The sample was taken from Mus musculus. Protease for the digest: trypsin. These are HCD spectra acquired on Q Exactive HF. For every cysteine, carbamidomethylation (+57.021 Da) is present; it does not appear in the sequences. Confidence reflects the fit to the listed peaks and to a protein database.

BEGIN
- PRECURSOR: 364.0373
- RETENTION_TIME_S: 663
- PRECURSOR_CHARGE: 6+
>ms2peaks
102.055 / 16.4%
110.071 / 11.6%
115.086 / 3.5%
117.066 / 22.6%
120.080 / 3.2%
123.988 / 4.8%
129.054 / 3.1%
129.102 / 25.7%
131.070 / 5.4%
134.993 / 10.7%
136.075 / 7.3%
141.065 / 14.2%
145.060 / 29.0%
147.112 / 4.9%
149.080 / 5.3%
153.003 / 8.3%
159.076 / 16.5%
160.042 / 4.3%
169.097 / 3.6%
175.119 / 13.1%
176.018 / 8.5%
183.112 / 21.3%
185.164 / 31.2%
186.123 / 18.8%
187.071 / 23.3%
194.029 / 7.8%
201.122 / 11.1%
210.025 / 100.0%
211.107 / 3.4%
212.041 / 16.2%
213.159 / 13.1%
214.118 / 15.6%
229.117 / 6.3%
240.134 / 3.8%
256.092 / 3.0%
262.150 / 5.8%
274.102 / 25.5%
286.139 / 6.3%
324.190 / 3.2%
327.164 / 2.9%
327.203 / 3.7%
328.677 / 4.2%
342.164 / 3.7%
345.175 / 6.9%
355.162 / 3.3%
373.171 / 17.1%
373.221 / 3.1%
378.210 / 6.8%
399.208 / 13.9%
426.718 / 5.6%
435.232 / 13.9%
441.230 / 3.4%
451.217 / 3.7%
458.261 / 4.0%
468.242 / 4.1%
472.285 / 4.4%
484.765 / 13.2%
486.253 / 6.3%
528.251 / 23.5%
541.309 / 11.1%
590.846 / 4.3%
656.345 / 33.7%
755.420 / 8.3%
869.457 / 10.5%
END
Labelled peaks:
110.071 H immonium
120.080 F immonium
175.119 y1
286.139 b3
328.677 b6^2
378.210 b7^2
528.251 b5
656.345 b6
755.420 b7
Candidate: AVDQNKVLQFAQQIRQHR (confidence 90%)
Modifications: none | Elemental formula: C94H155N33O27 | Precursor mass error: +1.4 ppm | Backbone bonds with an ion: 5 of 17 | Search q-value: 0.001 | Taxon: Mus musculus | Precursor neutral mass: 2178.180 Da | Order taken from the database: A1-D3, Q4-N5, L8-H17